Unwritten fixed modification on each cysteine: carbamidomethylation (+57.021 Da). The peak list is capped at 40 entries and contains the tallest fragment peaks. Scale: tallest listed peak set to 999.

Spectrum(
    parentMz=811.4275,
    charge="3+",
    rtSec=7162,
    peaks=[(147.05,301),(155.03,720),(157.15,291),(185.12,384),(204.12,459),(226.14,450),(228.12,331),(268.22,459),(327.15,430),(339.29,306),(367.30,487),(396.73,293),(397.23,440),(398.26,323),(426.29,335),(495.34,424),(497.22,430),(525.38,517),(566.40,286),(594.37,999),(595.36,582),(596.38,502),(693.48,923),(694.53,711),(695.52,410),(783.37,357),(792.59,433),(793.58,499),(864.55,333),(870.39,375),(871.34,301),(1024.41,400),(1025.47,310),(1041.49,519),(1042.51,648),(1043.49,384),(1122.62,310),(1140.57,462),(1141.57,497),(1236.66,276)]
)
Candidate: LEAHGGQGNIQVSVTVHDFPAKK, probability 80%
Annotation: 147.05 y_1, 226.14 b_4 2+, 693.48 b_7, 864.55 b_17 2+ or b_9, 870.39 y_16 2+, 1042.51 y_9, 1043.49 y_9 isotope, 1141.57 y_10

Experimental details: Digestion enzyme: trypsin. The fragments were produced by HCD. Fragment tolerance: 0.5 m/z.